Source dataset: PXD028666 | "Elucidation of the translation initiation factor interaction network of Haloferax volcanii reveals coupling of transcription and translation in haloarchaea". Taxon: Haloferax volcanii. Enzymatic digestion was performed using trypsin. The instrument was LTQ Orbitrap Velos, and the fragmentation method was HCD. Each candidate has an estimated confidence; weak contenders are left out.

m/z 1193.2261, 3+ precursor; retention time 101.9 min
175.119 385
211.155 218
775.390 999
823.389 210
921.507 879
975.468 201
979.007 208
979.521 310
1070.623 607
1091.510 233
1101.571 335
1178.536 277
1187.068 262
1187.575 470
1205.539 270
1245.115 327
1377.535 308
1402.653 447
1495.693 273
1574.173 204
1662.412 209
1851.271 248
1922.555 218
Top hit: RVFWADAEDDGDEDDSSAAGIERPLVVTESVAR
Match probability: 60%
Precursor neutral mass: 3576.656 Da
What each peak is:
175.119 385 y1+
211.155 218 ?
775.390 999 b6+
823.389 210 ?
921.507 879 y18++
975.468 201 b8+
979.007 208 y19++
979.521 310 ?
1070.623 607 y10+
1091.510 233 ?
1101.571 335 ?
1178.536 277 ?
1187.068 262 y23++
1187.575 470 y23++ iso1
1205.539 270 b10+
1245.115 327 ?
1377.535 308 ?
1402.653 447 ?
1495.693 273 ?
1574.173 204 ?
1662.412 209 ?
1851.271 248 ?
1922.555 218 ?